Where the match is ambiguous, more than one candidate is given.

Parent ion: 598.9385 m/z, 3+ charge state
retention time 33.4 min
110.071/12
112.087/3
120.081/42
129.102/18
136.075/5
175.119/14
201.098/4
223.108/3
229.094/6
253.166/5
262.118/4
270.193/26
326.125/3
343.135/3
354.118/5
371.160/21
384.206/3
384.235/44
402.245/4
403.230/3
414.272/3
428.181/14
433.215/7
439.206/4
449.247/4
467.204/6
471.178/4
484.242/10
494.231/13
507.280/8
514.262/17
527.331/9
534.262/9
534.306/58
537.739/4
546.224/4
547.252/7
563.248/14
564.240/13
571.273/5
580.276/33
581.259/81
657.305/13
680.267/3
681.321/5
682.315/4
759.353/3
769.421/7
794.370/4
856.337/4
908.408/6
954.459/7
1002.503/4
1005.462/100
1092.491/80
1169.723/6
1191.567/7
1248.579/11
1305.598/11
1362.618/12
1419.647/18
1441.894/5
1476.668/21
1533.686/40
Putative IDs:
#1 GGFGGGGGGVSPGGHSHSGGGR [very strong]
Modified residues: none; Monoisotopic mass: 1793.7942 Da; Error: -0.3 ppm; Explained intensity: 45%
Annotated peaks: 110.071: imm. H, 112.087: imm. R-NH3, 120.081: imm. F, 175.119: y_1, 229.094: internal GGGG, 262.118: b_3, 433.215: y_5, 494.231: y_11-H2O²⁺, 537.739: y_12-H2O²⁺, 657.305: y_7, 794.370: y_8, 908.408: y_10, 1005.462: y_11, 1092.491: y_12, 1191.567: y_13, 1248.579: y_14, 1305.598: y_15, 1419.647: y_17, 1476.668: y_18, 1533.686: y_19

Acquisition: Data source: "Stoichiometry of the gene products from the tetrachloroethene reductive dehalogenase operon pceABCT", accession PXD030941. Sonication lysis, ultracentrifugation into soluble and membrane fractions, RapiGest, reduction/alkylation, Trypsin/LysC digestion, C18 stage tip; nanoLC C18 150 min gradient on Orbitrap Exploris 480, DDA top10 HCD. enzyme=trypsin. Source instrument: Orbitrap Exploris 480.